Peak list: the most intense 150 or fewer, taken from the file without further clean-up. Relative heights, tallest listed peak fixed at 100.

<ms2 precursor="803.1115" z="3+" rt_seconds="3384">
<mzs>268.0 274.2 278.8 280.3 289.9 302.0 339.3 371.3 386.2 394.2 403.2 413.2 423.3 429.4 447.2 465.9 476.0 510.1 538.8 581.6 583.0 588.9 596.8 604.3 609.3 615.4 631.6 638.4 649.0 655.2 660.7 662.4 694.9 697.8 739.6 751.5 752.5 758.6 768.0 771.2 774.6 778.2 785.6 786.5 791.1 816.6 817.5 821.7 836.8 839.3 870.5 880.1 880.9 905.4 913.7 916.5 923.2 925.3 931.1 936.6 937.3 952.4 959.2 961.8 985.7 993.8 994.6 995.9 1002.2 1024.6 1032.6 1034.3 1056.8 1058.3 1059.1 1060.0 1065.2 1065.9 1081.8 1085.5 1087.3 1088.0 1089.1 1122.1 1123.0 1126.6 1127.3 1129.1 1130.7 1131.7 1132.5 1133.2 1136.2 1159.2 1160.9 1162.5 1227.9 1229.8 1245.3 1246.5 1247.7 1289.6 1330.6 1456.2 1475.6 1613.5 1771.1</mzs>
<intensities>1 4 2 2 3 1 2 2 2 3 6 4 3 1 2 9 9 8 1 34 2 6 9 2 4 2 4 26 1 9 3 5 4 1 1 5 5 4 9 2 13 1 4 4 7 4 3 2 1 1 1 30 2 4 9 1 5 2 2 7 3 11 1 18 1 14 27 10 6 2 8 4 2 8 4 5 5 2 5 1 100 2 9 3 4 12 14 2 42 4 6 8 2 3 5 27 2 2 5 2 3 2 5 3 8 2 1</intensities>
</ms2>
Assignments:
- b3-H2O, 274.2
- b4-H2O, 403.2
- y11++, 581.6
- y6, 604.3
- y12++, 638.4
- y13++, 694.9
- y14++, 751.5
- y16++, 880.1
- y17++, 936.6
- y9, 952.4
- b18-H2O++ or y18++, 993.8
- y20++, 1087.3
- y21++, 1130.7
- b10, 1132.5
- y11, 1162.5
Leading candidate: FSGEDLEQLLIPIGKYSIGSLK
Estimated confidence: confident
Calculated mass: 2406.3046 Da; Precursor error: +3.3 ppm; Source protein: V/A-type H+-transporting ATPase subunit C (C8U37_101252, A0A2T5IRG5); Taxon: Trichococcus patagoniensis; Order not shown by the fragments: G3-D5, E7-Q8, P12-I13, G14-Y16, S17-K22

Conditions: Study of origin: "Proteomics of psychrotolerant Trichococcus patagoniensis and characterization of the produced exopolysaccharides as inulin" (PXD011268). Sample source (organism): Trichococcus patagoniensis. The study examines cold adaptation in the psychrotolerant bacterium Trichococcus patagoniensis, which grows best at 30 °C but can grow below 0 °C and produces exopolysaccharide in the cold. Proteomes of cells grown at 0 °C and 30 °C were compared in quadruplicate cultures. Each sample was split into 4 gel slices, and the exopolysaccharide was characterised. Cleaved with trypsin. Spectra were recorded on LTQ Orbitrap using CID fragmentation. Fragment masses are of low resolution, good to about 0.5 m/z.